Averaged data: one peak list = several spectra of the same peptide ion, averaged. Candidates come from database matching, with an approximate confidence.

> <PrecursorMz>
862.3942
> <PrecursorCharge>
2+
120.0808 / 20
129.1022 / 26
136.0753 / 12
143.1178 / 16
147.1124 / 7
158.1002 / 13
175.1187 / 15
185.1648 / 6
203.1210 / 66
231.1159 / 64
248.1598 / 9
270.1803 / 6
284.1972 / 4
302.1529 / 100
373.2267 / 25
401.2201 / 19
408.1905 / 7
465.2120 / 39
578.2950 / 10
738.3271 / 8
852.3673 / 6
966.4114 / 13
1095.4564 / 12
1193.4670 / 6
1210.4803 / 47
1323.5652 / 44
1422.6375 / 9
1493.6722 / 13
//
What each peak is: 147.1124 [y1 +K], 248.1598 [y2 +T], 408.1905 [y3 +C[Carbamidomethyl]], 465.2120 [y4 +G], 578.2950 [y5 +I], 738.3271 [y6 +C[Carbamidomethyl]], 852.3673 [y7 +N], 966.4114 [y8 +N], 1095.4564 [y9 +E], 1210.4803 [y10 +D], 1323.5652 [y11 +I], 1422.6375 [y12 +V], 1493.6722 [y13 +A], 231.1159 [b2 +MV], 302.1529 [b3 +A], 401.2201 [b4 +V], 129.1022 [y1-H2O], 203.1210 [a2], 373.2267 [a4], 270.1803 [int VAV], 284.1972 [int AVI]
Match: MVAVIDENNC[Carbamidomethyl]IGC[Carbamidomethyl]TK - 99%
Modifications: carbamidomethylation on C10 and carbamidomethylation on C13
Chemical formula: C69H118N20O25S3
Explained intensity: 86%
Bonds covered: 13 of 14
Protein match: Ion-translocating oxidoreductase complex subunit B (rsxB, P77223)
Location: 108-122
Protein's organism: Escherichia coli

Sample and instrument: This one is from Escherichia coli. For these spectra the fragmentation method was HCD.